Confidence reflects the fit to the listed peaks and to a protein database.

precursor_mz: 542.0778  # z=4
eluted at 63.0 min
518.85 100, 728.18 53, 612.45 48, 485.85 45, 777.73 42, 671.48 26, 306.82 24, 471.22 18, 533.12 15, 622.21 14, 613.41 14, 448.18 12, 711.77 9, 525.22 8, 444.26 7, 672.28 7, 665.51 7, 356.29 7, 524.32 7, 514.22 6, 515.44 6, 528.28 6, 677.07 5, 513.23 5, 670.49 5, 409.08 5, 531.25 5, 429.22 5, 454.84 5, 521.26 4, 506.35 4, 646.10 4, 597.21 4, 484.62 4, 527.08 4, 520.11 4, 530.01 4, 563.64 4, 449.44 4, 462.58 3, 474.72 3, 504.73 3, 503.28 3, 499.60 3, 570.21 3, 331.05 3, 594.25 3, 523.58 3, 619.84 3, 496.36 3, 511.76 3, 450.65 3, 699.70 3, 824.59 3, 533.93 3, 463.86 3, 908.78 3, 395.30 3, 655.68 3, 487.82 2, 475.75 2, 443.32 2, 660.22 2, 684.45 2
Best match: KTGHLPPLDPSVVIVPAGIVR
How sure: probable, 90%
Mass error: +4.1 ppm | Matched intensity: 62% | Bonds covered: 4 of 20 | Organism: Acidithiobacillus caldus | Order not fixed by the main ion series: K1-V12, P16-R21
Interpreted peaks:
- 306.82: y6 2+
- 448.18: b13 3+
- 485.85: b14 3+
- 518.85: b15 3+
- 612.45: y6
- 613.41: y6 isotope
- 622.21: b12 2+
- 671.48: b13 2+
- 711.77: y7
- 728.18: b14 2+
- 777.73: b15 2+
- 824.59: y8

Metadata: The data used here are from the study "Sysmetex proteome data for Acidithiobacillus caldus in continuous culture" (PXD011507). The material is from Acidithiobacillus caldus. The sample: strain: DSM 8584; genome: GCF_000175575.2; setting: axenic continuous culture, 38 °C; medium: Mackintosh basal salt medium with 5 mM potassium tetrathionate, pH 2.0. Peptides were produced with trypsin as the protease. Run on LTQ Orbitrap Elite, fragmented with CID. Fragment tolerance: 0.5 m/z.